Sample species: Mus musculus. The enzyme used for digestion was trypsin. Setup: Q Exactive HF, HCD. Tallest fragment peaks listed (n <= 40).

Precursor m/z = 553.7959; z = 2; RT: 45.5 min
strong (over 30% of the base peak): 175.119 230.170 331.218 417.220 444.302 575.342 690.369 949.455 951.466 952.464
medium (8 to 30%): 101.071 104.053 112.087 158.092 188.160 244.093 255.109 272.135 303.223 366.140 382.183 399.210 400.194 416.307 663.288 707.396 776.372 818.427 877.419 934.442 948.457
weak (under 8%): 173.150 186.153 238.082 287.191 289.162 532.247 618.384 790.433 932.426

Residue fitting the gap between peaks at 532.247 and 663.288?
gap=131.041; residue=methionine (M); residue mass=131.040

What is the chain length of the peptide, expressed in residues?
7 residues in total.

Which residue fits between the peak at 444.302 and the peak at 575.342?
gap=131.040; residue=methionine (M); residue mass=131.040

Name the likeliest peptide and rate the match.
[TMT6plex]-TIMDQNR
Estimated probability: 99%
Competing matches: -

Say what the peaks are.
y(3) (417.22); b(4) (690.37); y(1) (175.12); b(2) (444.30); tag ion (230.17); b(1) (331.22); b(3) (575.34); y(1)-NH3 (158.09); y(3)-NH3 (400.19); y(2)-NH3 (272.14); y(6) (776.37); a(1) (303.22); immonium R-NH3 (112.09); y(5) (663.29); y(3)-H2O (399.21); b(5) (818.43); a(2) (416.31); immonium M (104.05); immonium Q (101.07); int DQ (244.09); y(2) (289.16); a(5) (790.43); y(4) (532.25)

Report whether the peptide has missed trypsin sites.
Zero.